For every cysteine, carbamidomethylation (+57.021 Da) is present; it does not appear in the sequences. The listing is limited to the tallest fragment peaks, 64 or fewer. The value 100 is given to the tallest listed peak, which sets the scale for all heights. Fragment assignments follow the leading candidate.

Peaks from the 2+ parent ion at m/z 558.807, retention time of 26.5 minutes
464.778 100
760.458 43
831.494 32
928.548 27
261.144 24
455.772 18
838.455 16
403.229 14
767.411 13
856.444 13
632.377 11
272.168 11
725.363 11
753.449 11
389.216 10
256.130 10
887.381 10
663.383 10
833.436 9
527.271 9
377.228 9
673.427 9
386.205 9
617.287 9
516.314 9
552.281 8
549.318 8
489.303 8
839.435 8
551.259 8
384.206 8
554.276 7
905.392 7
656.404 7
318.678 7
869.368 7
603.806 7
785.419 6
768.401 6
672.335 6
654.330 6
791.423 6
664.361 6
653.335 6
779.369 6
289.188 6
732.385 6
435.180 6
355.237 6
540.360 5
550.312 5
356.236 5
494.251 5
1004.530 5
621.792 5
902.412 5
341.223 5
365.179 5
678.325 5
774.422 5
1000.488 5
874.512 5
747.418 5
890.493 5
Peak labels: 489.303 = y5+ | 673.427 = y7+ | 760.458 = y8+ | 831.494 = y9+ | 928.548 = y10+ | 464.778 = y10++ | 656.404 = y7-NH3+ | 455.772 = y10-H2O++ | 256.130 = int PAS
Candidates:
#1 GMPASLASALAK [0.90]
Modifications: none | Elemental formula: C48H85N13O15S | Calculated monoisotopic mass: 1115.6009 Da | Bond coverage: 5 of 11 | Source protein: Type II/IV secretion system protein (MXAN_3107, Q1D7R3) | Residues whose order the peaks leave open: G1-M2, L6-A7, S8-K12

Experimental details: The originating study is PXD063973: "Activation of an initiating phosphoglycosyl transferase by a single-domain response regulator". The sample was prepared from Myxococcus xanthus DK 1622. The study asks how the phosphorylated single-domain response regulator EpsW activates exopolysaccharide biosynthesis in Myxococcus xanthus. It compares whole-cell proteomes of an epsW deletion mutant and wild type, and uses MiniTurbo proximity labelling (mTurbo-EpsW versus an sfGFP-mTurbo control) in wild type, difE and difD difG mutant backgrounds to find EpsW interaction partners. Sample conditions: strain: DK1622 background; material: cells. Proteins were proteolysed with trypsin. Mass spectrometer Orbitrap Exploris 480, fragmentation HCD.